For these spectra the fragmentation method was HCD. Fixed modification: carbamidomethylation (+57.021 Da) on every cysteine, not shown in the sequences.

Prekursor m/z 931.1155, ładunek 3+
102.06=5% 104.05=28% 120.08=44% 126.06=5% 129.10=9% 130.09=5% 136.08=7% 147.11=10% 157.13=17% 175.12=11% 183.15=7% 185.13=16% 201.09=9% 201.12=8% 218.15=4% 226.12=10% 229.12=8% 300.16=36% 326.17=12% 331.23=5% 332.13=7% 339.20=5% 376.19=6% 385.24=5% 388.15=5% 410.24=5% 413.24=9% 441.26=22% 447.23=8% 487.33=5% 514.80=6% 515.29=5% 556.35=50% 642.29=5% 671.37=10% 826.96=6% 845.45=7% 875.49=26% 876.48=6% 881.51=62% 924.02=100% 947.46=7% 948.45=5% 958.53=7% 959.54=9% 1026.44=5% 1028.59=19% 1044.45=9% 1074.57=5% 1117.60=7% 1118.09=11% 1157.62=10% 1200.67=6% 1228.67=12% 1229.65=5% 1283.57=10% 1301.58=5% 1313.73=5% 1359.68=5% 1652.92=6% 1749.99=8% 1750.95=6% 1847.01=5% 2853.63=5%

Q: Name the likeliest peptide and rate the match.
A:
1) ALNDDGDLTELGSMMAEFPLDPQLAK (prob. 99%)

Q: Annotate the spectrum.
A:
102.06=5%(immonium E) 104.05=28%(immonium M) 120.08=44%(immonium F) 126.06=5%(unassigned) 129.10=9%(y1-H2O) 130.09=5%(y1-NH3) 136.08=7%(unassigned) 147.11=10%(y1) 157.13=17%(a2) 175.12=11%(unassigned) 183.15=7%(unassigned) 185.13=16%(b2) 201.09=9%(int. AE) 201.12=8%(y2-NH3) 218.15=4%(y2) 226.12=10%(int. PQ) 229.12=8%(int. DL) 300.16=36%(int. ELG) 326.17=12%(int. PLD) 331.23=5%(y3) 332.13=7%(int. MAE) 339.20=5%(int. PQL) 376.19=6%(unassigned) 385.24=5%(unassigned) 388.15=5%(unassigned) 410.24=5%(int. PQLA) 413.24=9%(unassigned) 441.26=22%(y8^2+) 447.23=8%(unassigned) 487.33=5%(unassigned) 514.80=6%(y9^2+) 515.29=5%(unassigned) 556.35=50%(y5) 642.29=5%(unassigned) 671.37=10%(y6) 826.96=6%(unassigned) 845.45=7%(unassigned) 875.49=26%(unassigned) 876.48=6%(unassigned) 881.51=62%(y8) 924.02=100%(unassigned) 947.46=7%(unassigned) 948.45=5%(unassigned) 958.53=7%(unassigned) 959.54=9%(unassigned) 1026.44=5%(b10-H2O) 1028.59=19%(y9) 1044.45=9%(b10) 1074.57=5%(unassigned) 1117.60=7%(unassigned) 1118.09=11%(unassigned) 1157.62=10%(y10) 1200.67=6%(unassigned) 1228.67=12%(y11) 1229.65=5%(unassigned) 1283.57=10%(b13-H2O) 1301.58=5%(b13) 1313.73=5%(unassigned) 1359.68=5%(y12) 1652.92=6%(unassigned) 1749.99=8%(unassigned) 1750.95=6%(unassigned) 1847.01=5%(unassigned) 2853.63=5%(unassigned)

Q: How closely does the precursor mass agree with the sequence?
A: The error is +5.5 ppm relative to the theoretical m/z of 931.1103.

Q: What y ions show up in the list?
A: y1, y2, y3, y5, y6, y8, y9, y10, y11 and y12.

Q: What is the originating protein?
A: ATP-dependent RNA helicase DHX15 (DHX15, O43143), residues 548 to 573.